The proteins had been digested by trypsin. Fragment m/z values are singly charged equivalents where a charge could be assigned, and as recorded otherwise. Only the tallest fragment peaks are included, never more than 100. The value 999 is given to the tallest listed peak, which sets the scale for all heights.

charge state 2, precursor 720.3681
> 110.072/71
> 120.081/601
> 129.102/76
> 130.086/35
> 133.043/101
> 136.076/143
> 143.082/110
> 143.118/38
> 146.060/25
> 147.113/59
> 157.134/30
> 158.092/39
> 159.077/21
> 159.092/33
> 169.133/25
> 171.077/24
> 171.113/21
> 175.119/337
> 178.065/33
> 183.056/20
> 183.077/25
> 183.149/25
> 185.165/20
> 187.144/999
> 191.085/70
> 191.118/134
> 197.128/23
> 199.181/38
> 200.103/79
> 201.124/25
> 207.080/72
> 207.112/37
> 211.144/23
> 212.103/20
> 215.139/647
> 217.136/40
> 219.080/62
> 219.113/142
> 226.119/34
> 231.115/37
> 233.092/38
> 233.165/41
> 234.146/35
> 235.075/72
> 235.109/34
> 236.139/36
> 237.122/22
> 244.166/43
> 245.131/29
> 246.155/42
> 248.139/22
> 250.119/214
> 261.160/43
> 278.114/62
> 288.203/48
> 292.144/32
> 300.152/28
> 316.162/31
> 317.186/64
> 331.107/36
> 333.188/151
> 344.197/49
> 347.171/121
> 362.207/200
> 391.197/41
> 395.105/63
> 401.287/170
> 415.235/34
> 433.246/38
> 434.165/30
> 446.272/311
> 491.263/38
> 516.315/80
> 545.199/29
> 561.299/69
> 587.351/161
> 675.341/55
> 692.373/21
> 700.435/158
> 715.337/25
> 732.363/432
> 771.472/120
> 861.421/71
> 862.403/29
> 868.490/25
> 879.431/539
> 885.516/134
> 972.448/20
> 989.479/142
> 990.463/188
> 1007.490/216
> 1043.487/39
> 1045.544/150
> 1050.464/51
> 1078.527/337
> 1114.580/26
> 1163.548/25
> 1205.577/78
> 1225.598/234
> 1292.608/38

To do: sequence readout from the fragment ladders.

Taking the precursor at m/z 720.3681 with its charge of 2+, we get a neutral mass of 1438.722 Da.

From the C-terminus, the y series, with water plus one proton (19.018) as its origin:
y1 175.119: +156.101 = R
y2 246.155: +71.036 = A
y3 333.188: +87.033 = S
y4 446.272: +113.084 = L/I
y6 675.341: +229.069 = a gap (could be D + N, in either order)
y7 732.363: +57.022 = G
y9 1007.490: +275.127 = a gap (could be F + Q, or K + M(+15.99), in either order)
y10 1078.527: +71.037 = A
y11 1225.598: +147.071 = F
Step from the last y ion to MH+: 214.13 = a gap (could be L/I + T, in either order)

b-ion series, N-terminus onward, starting at 1.007 (a proton):
b2 215.139: +214.132 = a gap (could be L/I + T, in either order)
b3 362.207: +147.068 = F
b4 433.246: +71.039 = A
b5 561.299: +128.053 = Q
b ion 879.431: +318.132 = unidentified residues

The complement of y 732.363 lies 147.07 from b 561.299: F
The complement of y 675.341 lies 114.04 from b 879.431: N
The complement of y 446.272 lies 115.03 from b 879.431: D

Partial sequence: [214.132 Da]FAQFGNDLSAR. Mass does not tell L from I, so L stands for either.

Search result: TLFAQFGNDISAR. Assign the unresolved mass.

Gap 214.132 -> TL (214.132)
Calculated mass 1438.720 Da; observed 1438.722 Da.

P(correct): 99%
Fragment ions:
y1+ +R	175.119
y2+ +A	246.155
y3+ +S	333.188
y4+ +I	446.272
y6+ +ND	675.341
y7+ +G	732.363
y9+ +QF	1007.490
y10+ +A	1078.527
y11+ +F	1225.598
b2+ +TL	215.139
b3+ +F	362.207
b4+ +A	433.246
b5+ +Q	561.299
b8+ +FGN	879.431
y1-NH3+	158.092
y3-NH3+	316.162
y7-NH3+	715.337
y9-H2O+	989.479
y9-NH3+	990.463
b2-H2O+	197.128
b3-H2O+	344.197
b4-H2O+	415.235
b8-H2O+	861.421
b8-NH3+	862.403
a2+	187.144
internal SA	159.077
internal FA-CO	191.118
internal AQ	200.103
internal IS	201.124
internal FA	219.113
internal LF-CO	233.165
internal LF	261.160
internal FAQ	347.171
internal FGND	434.165
imm F	120.081